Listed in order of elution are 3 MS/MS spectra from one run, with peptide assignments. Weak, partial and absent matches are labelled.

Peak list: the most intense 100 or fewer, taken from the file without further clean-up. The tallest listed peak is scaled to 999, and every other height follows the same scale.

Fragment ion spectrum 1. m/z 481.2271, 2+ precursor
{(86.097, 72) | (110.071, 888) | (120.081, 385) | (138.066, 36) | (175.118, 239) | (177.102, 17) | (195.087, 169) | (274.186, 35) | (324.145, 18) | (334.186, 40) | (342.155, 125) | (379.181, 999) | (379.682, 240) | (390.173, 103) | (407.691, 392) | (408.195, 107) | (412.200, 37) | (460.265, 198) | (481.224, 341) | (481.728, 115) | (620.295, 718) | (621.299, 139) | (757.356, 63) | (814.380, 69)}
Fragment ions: Imm-H 110.071, Imm-F 120.081, y1 175.118, a2 177.102, int GH 195.087, y2 274.186, b3-H2O 324.145, b3 342.155, y5 2+ 379.181, y5 2+ 13C 379.682, y6 2+ 407.691, y6 2+ 13C 408.195, y3 460.265, prec 2+ 481.224, prec 2+ 13C 481.728, y4 620.295, y4 13C 621.299, y5 757.356, y6 814.380
Match: FGHC[Carbamidomethyl]WVR [99%]
Bonds covered: 6 of 6
Source protein: Elongation factor G 1 (fusA, Q88QN8)
Species: Pseudomonas putida
Observed mass: 960.440 Da
Stretches of unproven order: none

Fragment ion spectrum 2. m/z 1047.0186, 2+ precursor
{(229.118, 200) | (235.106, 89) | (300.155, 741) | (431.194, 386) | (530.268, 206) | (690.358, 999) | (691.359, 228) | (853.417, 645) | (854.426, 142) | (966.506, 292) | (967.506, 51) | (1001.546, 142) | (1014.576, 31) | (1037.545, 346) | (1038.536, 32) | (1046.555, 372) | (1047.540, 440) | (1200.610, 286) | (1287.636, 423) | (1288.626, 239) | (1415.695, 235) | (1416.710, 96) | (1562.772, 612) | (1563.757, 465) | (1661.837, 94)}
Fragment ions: b2 229.118, int YA 235.106, b3 300.155, b4 431.194, b5 530.268, y6 690.358, y6 13C 691.359, y7 853.417, y7 13C 854.426, y8 966.506, y8 13C 967.506, y9 1037.545, y10 1200.610, y11 1287.636, y12 1415.695, y12 13C 1416.710, y13 1562.772, y14 1661.837
Match: DIAMVFQSYALYPTMSVR with an M+1 precursor [99%]
Bonds covered: 11 of 17
Source protein: Mannose/glucose ABC transporter-ATP binding subunit (gtsD, Q88P35)
Species: Pseudomonas putida
Observed mass: 2092.023 Da (M+1 peak)
Stretches of unproven order: D1-I2, P13-R18

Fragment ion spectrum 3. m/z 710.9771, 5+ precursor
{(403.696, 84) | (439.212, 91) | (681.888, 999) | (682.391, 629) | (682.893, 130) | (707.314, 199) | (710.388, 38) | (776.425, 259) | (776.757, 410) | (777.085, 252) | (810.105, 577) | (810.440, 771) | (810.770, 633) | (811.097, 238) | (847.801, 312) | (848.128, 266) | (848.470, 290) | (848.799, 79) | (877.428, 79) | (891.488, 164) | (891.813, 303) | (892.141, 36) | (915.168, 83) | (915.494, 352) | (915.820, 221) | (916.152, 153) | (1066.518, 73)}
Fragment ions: y12 2+ 681.888, y12 2+ 13C 682.391, y12 2+ 13C2 682.893, b7 707.314, y21 3+ 776.425, y21 3+ 13C 776.757, y21 3+ 13C2 777.085, y22 3+ 810.105, y22 3+ 13C 810.440, y22 3+ 13C2 810.770, y23 3+ 847.801, b9 877.428, y24 3+ 891.488, y25 3+ 915.168, y25 3+ 13C 915.494
Match: C[Carbamidomethyl]VGGYAVVAMITGYGIVGFRDPHGIRPVVFGQR with an M+2 precursor [60%]
Observed mass: 3549.849 Da (M+2 peak)

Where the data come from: Species: Pseudomonas putida KT2440. Experimental condition: strain: PaW85 (KT2440 isogenic); material: whole cells; genotype: truA deletion; medium: M9 glucose + casamino acids; time: mid-log phase. The peptides result from digestion with trypsin. Instrument for these spectra: LTQ Orbitrap XL.